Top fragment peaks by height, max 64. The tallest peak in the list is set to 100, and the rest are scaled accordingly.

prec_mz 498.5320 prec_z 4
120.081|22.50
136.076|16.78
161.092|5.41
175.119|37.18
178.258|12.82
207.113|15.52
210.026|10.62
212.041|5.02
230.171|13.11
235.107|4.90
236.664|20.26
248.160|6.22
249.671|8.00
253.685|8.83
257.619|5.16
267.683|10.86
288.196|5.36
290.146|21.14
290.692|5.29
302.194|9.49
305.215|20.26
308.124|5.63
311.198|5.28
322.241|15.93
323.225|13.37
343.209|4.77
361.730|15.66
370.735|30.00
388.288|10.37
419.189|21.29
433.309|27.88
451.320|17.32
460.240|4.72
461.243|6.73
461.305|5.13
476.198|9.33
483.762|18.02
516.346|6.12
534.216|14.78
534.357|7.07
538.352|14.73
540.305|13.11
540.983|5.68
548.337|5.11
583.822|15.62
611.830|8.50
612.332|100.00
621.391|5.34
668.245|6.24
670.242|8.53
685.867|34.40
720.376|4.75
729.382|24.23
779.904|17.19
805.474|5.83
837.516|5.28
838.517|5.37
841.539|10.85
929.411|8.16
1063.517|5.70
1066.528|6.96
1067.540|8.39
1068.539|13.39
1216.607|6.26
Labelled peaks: 612.33: y8++, 175.12: y1, 685.87: y9++, 729.38: y10++, 120.08: Imm-F, 419.19: y3, 290.15: y2, 305.22: whole tag, 483.76: y5++, 779.90: y11++, 583.82: y7++, 207.11: SF-CO internal, 534.22: y4, 540.31: y6++, 267.68: b2++, 302.19: b3-H2O++, 534.36: b2, 516.35: b2-H2O, 621.39: b3, 311.20: b3++, 548.34: K(+304.21)D internal, 235.11: SF internal, 720.38: y10-H2O++
Ranking:
1. K(+304.21)TSFGSLK(+304.21)DEDR, probability 0.95
Mods: a TMTpro tag on K1 and a TMTpro tag on K8; Monoisotopic mass: 1990.0980 Da; Backbone bonds with an ion: 11 of 11; Organism: Mus musculus; Precursor neutral mass: 1990.099 Da

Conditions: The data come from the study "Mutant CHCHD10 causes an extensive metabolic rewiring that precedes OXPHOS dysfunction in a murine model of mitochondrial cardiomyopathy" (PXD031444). The analysed material came from Mus musculus. Conditions of this sample: material: heart. Proteins were cut into peptides with trypsin. Mass spectrometer Orbitrap Fusion Lumos, fragmentation HCD.